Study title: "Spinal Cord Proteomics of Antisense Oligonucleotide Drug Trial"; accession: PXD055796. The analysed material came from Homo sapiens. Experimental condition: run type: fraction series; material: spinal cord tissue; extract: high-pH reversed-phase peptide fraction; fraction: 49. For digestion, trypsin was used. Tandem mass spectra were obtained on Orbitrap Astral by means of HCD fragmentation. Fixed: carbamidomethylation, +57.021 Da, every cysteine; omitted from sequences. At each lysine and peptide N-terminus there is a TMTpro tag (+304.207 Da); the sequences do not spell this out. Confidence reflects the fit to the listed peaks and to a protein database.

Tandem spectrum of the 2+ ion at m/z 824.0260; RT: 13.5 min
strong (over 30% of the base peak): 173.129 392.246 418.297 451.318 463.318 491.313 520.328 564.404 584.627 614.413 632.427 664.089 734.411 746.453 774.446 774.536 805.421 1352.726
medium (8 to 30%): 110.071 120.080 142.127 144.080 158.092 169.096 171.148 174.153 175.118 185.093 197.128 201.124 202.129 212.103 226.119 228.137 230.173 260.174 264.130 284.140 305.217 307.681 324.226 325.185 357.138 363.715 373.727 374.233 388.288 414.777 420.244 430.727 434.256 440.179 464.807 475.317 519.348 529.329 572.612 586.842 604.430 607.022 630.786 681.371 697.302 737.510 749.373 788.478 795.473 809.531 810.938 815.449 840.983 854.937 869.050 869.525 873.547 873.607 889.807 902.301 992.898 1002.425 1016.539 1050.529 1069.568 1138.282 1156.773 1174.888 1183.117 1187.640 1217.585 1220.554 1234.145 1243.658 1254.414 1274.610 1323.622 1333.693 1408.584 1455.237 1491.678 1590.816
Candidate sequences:
* SVPWVPILK, probability 0.98
Mods: only the fixed ones; Theoretical neutral mass: 1646.0416 Da; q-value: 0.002; Protein match: Sialin (SLC17A5, Q9NRA2); Residues: 279-287; Organism: Homo sapiens; Neutral mass: 1646.037 Da; Residues the ladder does not order: P3-W4, P6-I7
Labelled peaks:
b1	392.246
y1	451.318
a2	463.318
b2	491.313
y2	564.404
a4	746.453
b4	774.446
y4	774.536
y5	873.607